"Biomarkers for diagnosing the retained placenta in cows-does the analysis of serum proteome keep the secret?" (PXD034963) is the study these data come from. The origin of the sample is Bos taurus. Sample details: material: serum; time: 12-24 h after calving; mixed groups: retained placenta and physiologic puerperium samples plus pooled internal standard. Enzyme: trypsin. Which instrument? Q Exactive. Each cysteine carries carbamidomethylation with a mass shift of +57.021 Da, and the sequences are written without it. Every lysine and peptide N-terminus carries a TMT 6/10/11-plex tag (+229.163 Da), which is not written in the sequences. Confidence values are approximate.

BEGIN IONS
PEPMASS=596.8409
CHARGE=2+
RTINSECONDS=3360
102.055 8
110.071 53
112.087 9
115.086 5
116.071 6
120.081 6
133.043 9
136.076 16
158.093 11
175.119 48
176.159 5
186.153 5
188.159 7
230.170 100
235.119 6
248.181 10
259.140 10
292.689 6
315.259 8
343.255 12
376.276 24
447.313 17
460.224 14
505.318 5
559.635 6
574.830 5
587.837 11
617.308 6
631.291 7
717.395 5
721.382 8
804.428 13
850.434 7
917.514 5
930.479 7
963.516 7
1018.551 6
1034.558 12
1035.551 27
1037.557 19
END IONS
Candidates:
- LEGTSSLTR 99%
Mods: only the fixed ones | Calculated monoisotopic mass: 1191.6662 Da | Precursor error: +0.9 ppm | Matched intensity: 48% | Backbone bonds with an ion: 6 of 8 | Protein match: Apolipoprotein B (APOB, E1BNR0) | Residues: 3373-3381 | Species: Bos taurus | Neutral mass: 1191.667 Da
Matched peaks: y1 175.119 | y7 721.382 | y8 850.434 | b1 343.255 | b5 717.395 | b6 804.428 | b7 917.514 | b8 1018.551 | y1-NH3 158.093 | y2-NH3 259.140 | a1 315.259 | parent-H2O++ 587.837 | immonium E 102.055 | immonium R-NH3 112.087 | tag ion 230.170